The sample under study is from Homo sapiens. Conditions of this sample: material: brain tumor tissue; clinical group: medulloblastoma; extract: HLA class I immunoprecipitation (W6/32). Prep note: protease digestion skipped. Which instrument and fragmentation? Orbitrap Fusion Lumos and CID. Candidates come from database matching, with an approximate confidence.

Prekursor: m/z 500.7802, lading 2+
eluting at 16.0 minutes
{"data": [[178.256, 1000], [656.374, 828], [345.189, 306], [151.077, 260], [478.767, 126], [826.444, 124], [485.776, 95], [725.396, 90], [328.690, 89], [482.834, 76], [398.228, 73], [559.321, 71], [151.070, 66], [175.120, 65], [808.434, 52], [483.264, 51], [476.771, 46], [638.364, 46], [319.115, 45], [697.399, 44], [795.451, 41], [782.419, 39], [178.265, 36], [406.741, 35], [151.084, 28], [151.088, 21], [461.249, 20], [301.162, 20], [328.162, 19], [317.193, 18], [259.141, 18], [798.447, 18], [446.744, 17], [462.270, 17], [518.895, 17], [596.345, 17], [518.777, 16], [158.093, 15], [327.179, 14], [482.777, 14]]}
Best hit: STRPPSVTR (confidence 0.99)
Mods: none | Molecular formula: C41H73N15O14 | Share of listed intensity explained: 50% | Backbone bonds with an ion: 6 of 8 | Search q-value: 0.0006 | Taxon: Homo sapiens | Measured neutral mass: 999.546 Da | Residues the ladder does not order: S1-T2, S6-V7
Peak labels: 656.374 y6 | 345.189 b3 | 826.444 b8 | 725.396 b7 | 328.690 y6^2 | 398.228 y7-17^2 | 559.321 y5 | 175.120 y1 | 808.434 b8-18 | 638.364 y6-18 | 697.399 a7 | 795.451 y7-17 | 406.741 y7^2 | 328.162 b3-17 | 317.193 a3 | 259.141 y2-17 | 798.447 a8 | 462.270 y4 | 158.093 y1-17 | 327.179 b3-18